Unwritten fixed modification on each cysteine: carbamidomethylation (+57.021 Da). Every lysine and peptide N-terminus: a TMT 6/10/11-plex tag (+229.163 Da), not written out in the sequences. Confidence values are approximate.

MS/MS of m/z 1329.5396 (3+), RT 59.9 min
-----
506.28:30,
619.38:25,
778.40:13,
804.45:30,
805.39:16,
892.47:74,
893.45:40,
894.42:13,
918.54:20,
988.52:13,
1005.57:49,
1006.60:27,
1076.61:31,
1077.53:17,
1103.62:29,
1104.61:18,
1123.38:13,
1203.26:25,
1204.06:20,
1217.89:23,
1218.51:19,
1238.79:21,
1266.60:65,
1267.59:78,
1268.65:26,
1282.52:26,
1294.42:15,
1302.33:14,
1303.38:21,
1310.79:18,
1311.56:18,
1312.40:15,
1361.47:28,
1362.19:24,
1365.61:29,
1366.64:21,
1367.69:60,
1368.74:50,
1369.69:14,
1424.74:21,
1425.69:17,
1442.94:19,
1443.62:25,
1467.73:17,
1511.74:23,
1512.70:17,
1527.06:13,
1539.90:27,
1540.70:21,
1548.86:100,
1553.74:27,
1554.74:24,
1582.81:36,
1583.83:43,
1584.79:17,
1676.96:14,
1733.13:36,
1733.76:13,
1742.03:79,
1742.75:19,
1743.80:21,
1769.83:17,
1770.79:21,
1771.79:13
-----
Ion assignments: 506.28 = y4 | 619.38 = y5 +I | 804.45 = y7 +GQ | 918.54 = y8 +N | 1005.57 = y9 +S | 1076.61 = y10 +A | 1365.61 = y12 +CE | 1553.74 = y14 +ST | 1769.83 = y16 +DT | 1123.38 = y20++ | 1203.26 = y21++ +C | 1238.79 = y22++ +A | 1310.79 = y24++ +GS | 1361.47 = y25++ +T | 1442.94 = y26++ +Y | 778.40 = b4 | 892.47 = b5 +N | 1103.62 = b7 +PN | 1266.60 = b8 +Y | 1367.69 = b9 +T | 1424.74 = b10 +G | 1511.74 = b11 +S | 1582.81 = b12 +A | 1742.75 = b13 +C | 1217.89 = b19++ | 1311.56 = b21++ +ST | 988.52 = y9-NH3 | 805.39 = y7 isotope | 893.45 = b5 isotope | 1006.60 = y9 isotope | 1077.53 = y10 isotope | 1104.61 = b7 isotope | 1366.64 = y12 isotope | 1368.74 = b9 isotope | 1425.69 = b10 isotope | 1512.70 = b11 isotope | 1554.74 = y14 isotope | 1743.80 = b13 isotope | 1770.79 = y16 isotope
Best hit: VCECNPNYTGSACDCSLDTSTCEASNGQICNGR - 99%
Mods: only the fixed ones
Molecular formula: C150[13C]4H245N48[15N]O63S6
Precursor mass error: +1.7 ppm
Share of listed intensity explained: 60%
From protein: Integrin beta-1 (ITGB1, P05556)
Organism: Homo sapiens

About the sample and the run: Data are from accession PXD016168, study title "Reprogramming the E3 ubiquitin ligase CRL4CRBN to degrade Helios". The biological material was derived from Homo sapiens. Recorded for this sample: run type: fraction series; strain: Jurkat; material: cells; health: T-cell acute lymphoblastic leukemia cell line; time: 4 hours; tmt channels: vehicle (DMSO) x3, ALV1 1 µM, ALV2 1 µM; fraction: 16. Peptides were produced with trypsin as the protease. Note that the data were acquired on Orbitrap Fusion Lumos with CID fragmentation. MS2 resolution: low (0.5 m/z tolerance).